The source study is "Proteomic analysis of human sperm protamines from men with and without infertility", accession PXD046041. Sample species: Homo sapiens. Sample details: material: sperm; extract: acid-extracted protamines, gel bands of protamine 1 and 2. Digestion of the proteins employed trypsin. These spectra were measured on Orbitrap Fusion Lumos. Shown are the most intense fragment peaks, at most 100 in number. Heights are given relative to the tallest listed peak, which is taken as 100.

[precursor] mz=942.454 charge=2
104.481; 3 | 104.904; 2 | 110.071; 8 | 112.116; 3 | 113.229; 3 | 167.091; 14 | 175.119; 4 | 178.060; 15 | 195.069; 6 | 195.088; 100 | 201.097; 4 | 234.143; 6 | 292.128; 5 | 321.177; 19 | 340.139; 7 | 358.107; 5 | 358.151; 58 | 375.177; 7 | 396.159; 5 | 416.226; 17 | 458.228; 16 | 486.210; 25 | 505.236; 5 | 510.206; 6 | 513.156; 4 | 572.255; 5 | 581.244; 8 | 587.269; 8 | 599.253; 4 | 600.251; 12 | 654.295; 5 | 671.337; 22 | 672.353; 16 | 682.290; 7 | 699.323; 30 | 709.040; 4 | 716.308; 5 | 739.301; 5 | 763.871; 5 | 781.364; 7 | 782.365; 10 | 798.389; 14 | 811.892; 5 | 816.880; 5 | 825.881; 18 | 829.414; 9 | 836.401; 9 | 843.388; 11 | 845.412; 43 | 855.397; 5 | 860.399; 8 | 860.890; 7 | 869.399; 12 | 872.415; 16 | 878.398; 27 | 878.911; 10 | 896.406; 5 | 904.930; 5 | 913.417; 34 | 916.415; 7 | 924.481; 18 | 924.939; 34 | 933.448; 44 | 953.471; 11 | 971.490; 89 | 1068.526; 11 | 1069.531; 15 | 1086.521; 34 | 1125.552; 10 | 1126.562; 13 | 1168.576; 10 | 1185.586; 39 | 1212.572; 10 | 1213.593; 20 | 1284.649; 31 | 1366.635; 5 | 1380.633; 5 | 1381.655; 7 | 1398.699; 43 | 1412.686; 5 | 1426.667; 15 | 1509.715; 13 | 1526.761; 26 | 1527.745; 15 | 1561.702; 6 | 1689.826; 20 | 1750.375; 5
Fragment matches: 234.143 (y2); 321.177 (y3); 458.228 (y4); 587.269 (y5); 716.308 (y6); 872.415 (y7); 971.490 (y8); 1086.521 (y9); 1185.586 (y10); 1284.649 (y11); 1398.699 (y12); 1526.761 (y13); 763.871 (y13++); 1689.826 (y14); 845.412 (y14++); 195.088 (b2); 358.151 (b3); 486.210 (b4); 600.251 (b5); 699.323 (b6); 798.389 (b7); 913.417 (b8); 1168.576 (b10); 1426.667 (b12); 782.365 (b13++); 825.881 (b14++); 869.399 (b15++); 855.397 (y7-NH3); 953.471 (y8-H2O); 1068.526 (y9-H2O); 1381.655 (y12-NH3); 1509.715 (y13-NH3); 836.401 (y14-H2O++); 904.930 (y15-H2O++); 340.139 (b3-H2O); 682.290 (b6-NH3); 781.364 (b7-NH3); 896.406 (b8-NH3); 816.880 (b14-H2O++); 860.399 (b15-H2O++); 860.890 (b15-NH3++); 167.091 (a2); 572.255 (a5); 933.448 (prec-H2O++); 292.128 (internal-YQ); 505.236 (internal-YQNV); 110.071 (immonium H)
Interpretation: GHYQNVVDVREEHSSK (99%)
Intensity explained: 71% | Backbone bonds with an ion: 14 of 15 | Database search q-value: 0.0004 | Protein match: Semenogelin-2 (SEMG2, Q02383) | Residues: 218-233 | Observed mass: 1882.893 Da